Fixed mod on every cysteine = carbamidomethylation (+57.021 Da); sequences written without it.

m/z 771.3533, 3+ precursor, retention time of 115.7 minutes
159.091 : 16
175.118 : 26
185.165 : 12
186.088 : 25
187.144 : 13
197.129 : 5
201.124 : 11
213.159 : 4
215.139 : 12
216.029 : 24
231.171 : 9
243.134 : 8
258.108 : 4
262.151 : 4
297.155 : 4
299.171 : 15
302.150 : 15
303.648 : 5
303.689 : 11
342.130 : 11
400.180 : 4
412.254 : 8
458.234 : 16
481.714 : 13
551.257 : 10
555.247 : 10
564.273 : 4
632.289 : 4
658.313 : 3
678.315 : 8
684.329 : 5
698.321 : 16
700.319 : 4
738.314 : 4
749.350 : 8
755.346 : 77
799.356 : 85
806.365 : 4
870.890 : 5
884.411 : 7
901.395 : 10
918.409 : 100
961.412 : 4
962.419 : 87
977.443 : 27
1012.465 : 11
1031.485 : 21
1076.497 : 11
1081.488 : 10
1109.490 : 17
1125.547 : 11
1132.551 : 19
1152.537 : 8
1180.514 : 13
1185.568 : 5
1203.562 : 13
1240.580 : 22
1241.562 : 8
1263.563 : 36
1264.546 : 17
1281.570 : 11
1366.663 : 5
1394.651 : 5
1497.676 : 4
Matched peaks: 918.41: y7 | 962.42: b8 | 799.36: b7 | 755.35: y6 | 1263.56: b11-H2O | 175.12: y1 | 1031.49: y8 | 1132.55: y9 | 1264.55: b11-NH3 | 1109.49: b9 | 458.23: b4 | 698.32: y5 | 1180.51: b10 | 1203.56: y10 | 481.71: b8++ | 187.14: int. TL-CO | 215.14: int. TL | 342.13: int. PED | 1281.57: b11 | 551.26: y4 | 555.25: b9++ | 901.40: y7-NH3 | 1081.49: a9 | 870.89: y14-NH3++ | 197.13: int. TL-H2O | 684.33: b6 | 1394.65: b12 | 1185.57: y10-H2O | 1366.66: a12 | 400.18: b7++ | 806.37: y13-NH3++ | 738.31: y6-NH3 | 632.29: b11-H2O++
Peptide candidates: {"RAETPEDYFATLYGFNFDR": 0.90}
Molecular formula: C106H146N26O33 | Calculated mass: 2311.0546 Da | Mass error: -7.1 ppm | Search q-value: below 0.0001 | Source protein: Diaminopimelate decarboxylase (IGS65_000180, A0AAX1K2E6) | Residues: 398-416 | Protein's organism: Streptococcus mutans

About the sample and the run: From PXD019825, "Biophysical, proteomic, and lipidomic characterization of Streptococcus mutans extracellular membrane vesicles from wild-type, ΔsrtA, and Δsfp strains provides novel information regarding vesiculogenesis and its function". Origin (species): Streptococcus mutans serotype C. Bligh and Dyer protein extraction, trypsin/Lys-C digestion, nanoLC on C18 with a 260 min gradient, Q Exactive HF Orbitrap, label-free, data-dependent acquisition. Sample details: material: cytoplasmic membrane; medium: Terleckyj defined medium; genotype: wild type. Protease used: trypsin. The instrument used was Q Exactive HF.